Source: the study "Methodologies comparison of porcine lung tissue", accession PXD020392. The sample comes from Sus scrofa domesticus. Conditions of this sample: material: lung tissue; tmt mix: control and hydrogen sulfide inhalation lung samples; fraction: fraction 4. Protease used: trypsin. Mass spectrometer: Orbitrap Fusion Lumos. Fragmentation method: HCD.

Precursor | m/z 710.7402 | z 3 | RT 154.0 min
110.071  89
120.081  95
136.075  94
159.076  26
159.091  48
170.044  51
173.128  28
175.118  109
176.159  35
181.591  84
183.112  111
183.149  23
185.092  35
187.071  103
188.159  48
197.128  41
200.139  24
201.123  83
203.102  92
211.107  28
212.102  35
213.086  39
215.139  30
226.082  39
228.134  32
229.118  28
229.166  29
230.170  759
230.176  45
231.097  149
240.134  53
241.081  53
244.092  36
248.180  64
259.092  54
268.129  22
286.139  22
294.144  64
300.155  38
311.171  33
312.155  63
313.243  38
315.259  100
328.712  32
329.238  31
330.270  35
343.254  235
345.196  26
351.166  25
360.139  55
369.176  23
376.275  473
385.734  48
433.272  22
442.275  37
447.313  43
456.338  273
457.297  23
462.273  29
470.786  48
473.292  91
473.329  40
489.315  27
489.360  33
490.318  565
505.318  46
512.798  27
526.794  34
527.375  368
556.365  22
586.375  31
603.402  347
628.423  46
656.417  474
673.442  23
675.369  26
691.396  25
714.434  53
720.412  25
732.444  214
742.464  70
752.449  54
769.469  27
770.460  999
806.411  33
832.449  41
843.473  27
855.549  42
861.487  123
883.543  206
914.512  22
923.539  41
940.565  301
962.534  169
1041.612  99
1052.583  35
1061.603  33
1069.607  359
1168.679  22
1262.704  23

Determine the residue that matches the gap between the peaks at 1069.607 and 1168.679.
Difference 99.072, in line with valine (V) (residue mass 99.068).

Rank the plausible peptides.
[TMT6plex]-ILAENLGEVTEELNK[TMT6plex]
Reliability: 99%

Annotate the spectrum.
159.076 (internal-GE-CO); 173.128 (internal-VT-CO); 183.112 (internal-VT-H2O); 187.071 (internal-GE); 200.139 (internal-NL-CO); 201.123 (internal-VT); 203.102 (internal-TE-CO); 211.107 (internal-EV-H2O); 213.086 (internal-TE-H2O); 226.082 (internal-EN-H2O); 228.134 (internal-NL); 229.118 (internal-EV); 230.170 (tag ion); 231.097 (internal-TE); 241.081 (internal-EE-H2O); 244.092 (internal-EN); 259.092 (internal-EE); 268.129 (internal-GEV-H2O); 286.139 (internal-GEV); 300.155 (internal-LGE); 315.259 (a1+); 343.254 (b1+); 360.139 (internal-TEE); 376.275 (y1+); 456.338 (b2+); 473.292 (y2-NH3+); 490.318 (y2+); 527.375 (b3+); 586.375 (y3-NH3+); 603.402 (y3+); 628.423 (a4+); 656.417 (b4+); 714.434 (y4-H2O+); 732.444 (y4+); 742.464 (a5+); 752.449 (b5-H2O+); 770.460 (b5+); 843.473 (y5-H2O+); 855.549 (a6+); 861.487 (y5+); 883.543 (b6+); 923.539 (b7-NH3+); 940.565 (b7+); 962.534 (y6+); 1041.612 (a8+); 1052.583 (b8-NH3+); 1061.603 (y7+); 1069.607 (b8+); 1168.679 (b9+)

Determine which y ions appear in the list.
y1, y2, y3, y4, y5, y6 and y7.